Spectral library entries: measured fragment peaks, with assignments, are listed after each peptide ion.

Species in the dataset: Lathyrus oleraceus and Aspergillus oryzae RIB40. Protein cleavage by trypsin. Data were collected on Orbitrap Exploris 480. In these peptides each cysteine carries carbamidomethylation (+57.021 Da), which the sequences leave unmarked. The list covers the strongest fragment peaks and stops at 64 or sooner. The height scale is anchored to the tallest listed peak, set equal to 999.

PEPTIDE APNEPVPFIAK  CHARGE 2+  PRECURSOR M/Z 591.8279
[
120.081|319 immonium F
129.102|211 y1-H2O
136.077|166
141.103|376 a2
147.113|228 y1
169.098|294 b2
209.095|130
212.104|251 int PN
218.150|196 y2
222.731|158
241.454|138
245.128|166 int PF
283.142|188 b3
341.147|349 int PNE
384.190|205 a4
389.695|178
412.186|256 b4
429.245|138
556.311|497 y10^2
575.354|628 y5
771.478|999 y7
778.381|718
875.718|160
900.550|232
1014.548|277 y9
]
Confidence in the match: 0.99

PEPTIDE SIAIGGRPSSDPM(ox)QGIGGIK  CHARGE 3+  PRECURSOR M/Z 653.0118
[
128.107|30
129.102|66 y1-H2O
130.087|44 y1-NH3
136.076|35
138.067|27
147.077|22
147.113|116 y1
157.134|72 int IA-CO
173.129|999 a2
185.129|25 int IA
187.108|21
201.123|407 b2
223.155|278
244.129|75
251.150|420
260.196|59 y2
272.160|261 b3
332.209|58
350.219|50
374.240|79 y4
410.202|45
453.242|27
455.273|20
458.753|89 y9^2
465.245|60
467.225|85
487.324|27 y5
523.769|35
544.343|49 y6
594.289|91 y12-H2O^2
600.277|22
644.360|43
644.857|52
657.299|97
672.407|32 y7
711.840|37
712.450|109
713.439|27
754.897|176 y16-CH4SO^2
758.387|35 y15^2
770.373|67
775.383|22
786.894|334 y16^2
796.391|30
811.439|117 y17-CH4SO^2
819.408|71
841.423|216
843.436|178 y17^2
846.955|315 y18-CH4SO^2
852.492|92 y9-CH4SO
870.458|33
878.736|20
878.956|476 y18^2
909.468|32
916.491|134 y9
920.456|20
933.446|86
956.506|150
1041.533|51 b11
1046.530|80
1055.574|462
1159.615|35
1168.658|138
1302.647|20 y13
]
Confidence in the match: 0.99

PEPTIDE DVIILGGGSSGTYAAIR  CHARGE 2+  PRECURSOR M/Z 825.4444
[
120.081|30
121.830|19
121.842|37
121.942|19
121.952|24
126.055|21
127.039|26
133.044|19
134.407|25
136.076|28 immonium Y
138.055|54
145.050|13
168.066|22
175.119|77 y1
187.108|94 a2
199.180|88 int II-CO
204.087|55
213.161|14 int VI
215.103|373 b2
227.175|91 int II
228.135|19 int LGG
263.138|87
283.166|46
288.202|19 y2
300.192|25 a3
301.120|14
328.144|16
328.187|815 b3
340.262|21 int IIL
342.161|20
342.207|25
354.239|18
359.240|29 y3
371.194|22
385.214|17
413.278|40 a4
428.287|16
430.278|25 y4
441.271|348 b4
498.294|33
548.780|14
554.357|37 b5
593.345|28 y5
605.313|36 y13^2
611.376|13 b6
751.410|74 y7
761.340|26
808.400|24
838.440|90 y8
881.375|18
888.489|18
925.468|67 y9
956.467|19
982.500|128 y10
1039.518|265 y11
1078.539|37
1096.539|999 y12
1148.664|22
1149.650|15
1209.269|18
1209.625|501 y13
1322.713|98 y14
1323.712|107 y14 iso1
1436.762|16
]
Confidence in the match: 0.99